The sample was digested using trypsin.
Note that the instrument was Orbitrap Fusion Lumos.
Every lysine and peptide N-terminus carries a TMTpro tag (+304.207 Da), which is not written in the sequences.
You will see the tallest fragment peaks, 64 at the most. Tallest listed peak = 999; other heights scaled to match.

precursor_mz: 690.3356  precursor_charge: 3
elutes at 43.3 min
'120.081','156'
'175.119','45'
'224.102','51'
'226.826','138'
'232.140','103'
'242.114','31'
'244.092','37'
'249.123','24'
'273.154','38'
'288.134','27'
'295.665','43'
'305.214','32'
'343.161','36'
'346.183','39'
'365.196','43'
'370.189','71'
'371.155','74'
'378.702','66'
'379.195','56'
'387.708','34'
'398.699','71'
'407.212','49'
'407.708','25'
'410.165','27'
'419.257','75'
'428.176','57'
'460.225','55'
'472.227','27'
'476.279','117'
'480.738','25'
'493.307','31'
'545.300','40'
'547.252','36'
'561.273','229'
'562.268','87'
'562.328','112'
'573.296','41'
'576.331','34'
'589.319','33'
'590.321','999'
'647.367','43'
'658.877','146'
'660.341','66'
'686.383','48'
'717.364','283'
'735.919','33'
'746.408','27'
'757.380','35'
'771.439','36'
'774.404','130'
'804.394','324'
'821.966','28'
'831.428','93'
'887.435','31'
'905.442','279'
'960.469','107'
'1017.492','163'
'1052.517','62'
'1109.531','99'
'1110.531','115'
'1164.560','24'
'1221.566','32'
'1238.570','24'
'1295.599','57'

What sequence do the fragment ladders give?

At charge 3+, a precursor m/z of 690.3356 gives a neutral mass of 2067.985 Da.

y series (read from the C-terminus; start 19.018, water plus a proton):
y1 175.119: +156.101 = R
y2 232.140: +57.021 = G
y3 346.183: +114.043 = N
y4 460.225: +114.042 = N
y5 561.273: +101.048 = T
y6 660.341: +99.068 = V
y7 717.364: +57.023 = G
y8 804.394: +87.030 = S
y9 905.442: +101.048 = T
y10 1052.517: +147.075 = F
y11 1109.531: +57.014 = G
y12 1238.570: +129.039 = E
y13 1295.599: +57.029 = G
Last y ion to whole peptide (MH+): 773.39 = residues not identified by this step

With a proton (1.007) as the starting point, the b ladder from the N-terminus reads:
b1 419.257: +418.250 = N with the terminal +304.21
b2 476.279: +57.022 = G
b3 590.321: +114.042 = N
b5 774.404: +184.083 = perhaps P + S (order unknown)
b6 831.428: +57.024 = G
b7 960.469: +129.041 = E
b8 1017.492: +57.023 = G
b9 1164.560: +147.068 = F

These singly charged ions give only part of the sequence: NGN[gap 184.083]GEGFTSGVTNNGR.

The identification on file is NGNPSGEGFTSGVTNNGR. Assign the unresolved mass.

- PS: calculated 184.085, observed 184.083
Calculated mass 2067.989 Da; observed 2067.985 Da.

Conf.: 0.99
Peak annotations:
ion	m/z
immonium F	120.08
y1+	175.12
int. PSG-H2O	224.10
y2+	232.14
int. PSG	242.11
int. GEG	244.09
int. FT	249.12
intact tag	305.21
y3+	346.18
int. PSGE	371.16
b1+	419.26
int. PSGEG	428.18
y4+	460.23
b2+	476.28
y5+	561.27
a3+	562.33
b3-NH3+	573.30
b3+	590.32
y6+	660.34
y7+	717.36
a5+	746.41
b5-NH3+	757.38
b5+	774.40
y8+	804.39
b6+	831.43
y9-H2O+	887.44
y9+	905.44
b7+	960.47
b8+	1017.49
y10+	1052.52
y11+	1109.53
y11+ M+1	1110.53
b9+	1164.56
y12+	1238.57
y13+	1295.60